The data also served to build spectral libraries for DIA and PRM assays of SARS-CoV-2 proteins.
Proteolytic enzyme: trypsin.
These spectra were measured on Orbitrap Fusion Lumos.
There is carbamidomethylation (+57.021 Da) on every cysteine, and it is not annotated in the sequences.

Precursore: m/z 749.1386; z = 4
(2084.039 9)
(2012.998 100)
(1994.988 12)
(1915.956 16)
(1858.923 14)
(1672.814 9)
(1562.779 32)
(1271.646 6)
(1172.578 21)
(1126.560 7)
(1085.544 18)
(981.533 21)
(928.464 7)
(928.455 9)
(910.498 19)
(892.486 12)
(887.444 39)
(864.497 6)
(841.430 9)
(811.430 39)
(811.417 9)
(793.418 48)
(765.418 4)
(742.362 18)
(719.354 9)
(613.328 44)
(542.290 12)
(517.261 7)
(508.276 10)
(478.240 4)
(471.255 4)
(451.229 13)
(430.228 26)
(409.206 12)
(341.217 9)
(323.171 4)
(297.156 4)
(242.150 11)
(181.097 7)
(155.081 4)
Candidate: KAEAAAAPTVAPGPAQPGHVSPTPATTSPGEK (high)
PTMs: none
Chemical formula: C130H209N37O44
Share of listed intensity explained: 82%
Bond coverage: 17 of 31
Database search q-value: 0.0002
Order not shown by the fragments: K1-A5, P8-T9, P14-Q16, P17-G18, P22-T23, P24-A25, P29-K32
Marked peaks:
m/z 155.08: PG internal
m/z 297.16: PAQ internal
m/z 323.17: APGP internal
m/z 430.23: y4
m/z 451.23: PGPAQ internal
m/z 471.26: b5
m/z 478.24: PGHVS internal
m/z 517.26: y5
m/z 542.29: b6
m/z 613.33: b7
m/z 719.35: y7
m/z 793.42: b18++
m/z 811.43: b9
m/z 887.44: y9
m/z 892.49: b10-H2O
m/z 910.50: b10
m/z 981.53: b11
m/z 1085.54: y11
m/z 1172.58: y12
m/z 1271.65: y13
m/z 1562.78: y16
m/z 1672.81: y17-H2O
m/z 1858.92: y19
m/z 1915.96: y20
m/z 1994.99: y21-H2O
m/z 2013.00: y21
m/z 2084.04: y22